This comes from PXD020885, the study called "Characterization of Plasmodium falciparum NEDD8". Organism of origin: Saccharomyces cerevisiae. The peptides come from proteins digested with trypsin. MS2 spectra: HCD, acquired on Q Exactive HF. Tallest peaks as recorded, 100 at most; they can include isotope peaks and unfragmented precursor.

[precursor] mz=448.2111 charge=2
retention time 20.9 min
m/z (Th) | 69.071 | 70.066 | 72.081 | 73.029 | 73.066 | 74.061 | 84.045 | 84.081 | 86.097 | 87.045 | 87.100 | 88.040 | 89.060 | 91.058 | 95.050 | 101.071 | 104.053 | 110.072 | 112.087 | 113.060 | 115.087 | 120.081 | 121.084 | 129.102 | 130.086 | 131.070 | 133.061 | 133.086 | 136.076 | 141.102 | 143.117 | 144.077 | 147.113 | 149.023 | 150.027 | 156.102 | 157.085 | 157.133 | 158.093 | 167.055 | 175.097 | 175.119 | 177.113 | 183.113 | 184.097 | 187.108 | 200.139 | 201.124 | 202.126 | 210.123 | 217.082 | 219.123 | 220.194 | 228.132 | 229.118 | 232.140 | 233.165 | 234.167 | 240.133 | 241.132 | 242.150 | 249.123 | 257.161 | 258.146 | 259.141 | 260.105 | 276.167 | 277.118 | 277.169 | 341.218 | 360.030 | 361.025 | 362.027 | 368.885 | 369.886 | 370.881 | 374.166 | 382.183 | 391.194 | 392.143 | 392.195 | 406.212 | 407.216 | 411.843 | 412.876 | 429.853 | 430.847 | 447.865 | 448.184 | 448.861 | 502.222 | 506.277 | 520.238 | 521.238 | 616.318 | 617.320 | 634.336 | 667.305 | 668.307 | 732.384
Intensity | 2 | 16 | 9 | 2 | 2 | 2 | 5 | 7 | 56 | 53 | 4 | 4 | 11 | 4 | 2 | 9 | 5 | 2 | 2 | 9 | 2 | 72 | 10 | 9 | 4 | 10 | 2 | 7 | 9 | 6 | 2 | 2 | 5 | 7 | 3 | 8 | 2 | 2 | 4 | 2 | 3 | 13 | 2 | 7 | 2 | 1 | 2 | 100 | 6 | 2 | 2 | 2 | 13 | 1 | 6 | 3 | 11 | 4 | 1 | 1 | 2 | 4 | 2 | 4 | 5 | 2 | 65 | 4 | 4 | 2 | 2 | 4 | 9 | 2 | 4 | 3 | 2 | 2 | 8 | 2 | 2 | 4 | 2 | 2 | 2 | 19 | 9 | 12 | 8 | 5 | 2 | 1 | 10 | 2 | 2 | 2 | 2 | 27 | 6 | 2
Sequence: DIFEDTR [confident, 98%]
Modified residues: none
Chemical formula: C38H58N10O15
Calculated monoisotopic mass: 894.4083 Da
Precursor error: -0.7 ppm
Bond coverage: 5 of 6
Source protein: Threonine dehydratase, mitochondrial (ILV1, P00927)
Location: 326-332
Protein's organism: Saccharomyces cerevisiae
Ion assignments:
mz,ion
74.061,imm T
84.045,imm E-H2O
86.097,imm L/I
87.100,imm L/I 13C
88.040,a1
112.087,imm R-NH3
120.081,imm F
121.084,imm F 13C
158.093,y1-NH3
175.119,y1
201.124,a2
202.126,a2 13C
217.082,internal-DT
229.118,b2
249.123,internal-FE-CO
259.141,y2-NH3
276.167,y2
277.118,internal-FE
277.169,y2 13C
374.166,y3-NH3
382.183,y6-NH3²⁺
391.194,y3
392.143,internal-FED
392.195,y3 13C
502.222,y4-H2O
520.238,y4
521.238,y4 13C
667.305,y5
668.307,y5 13C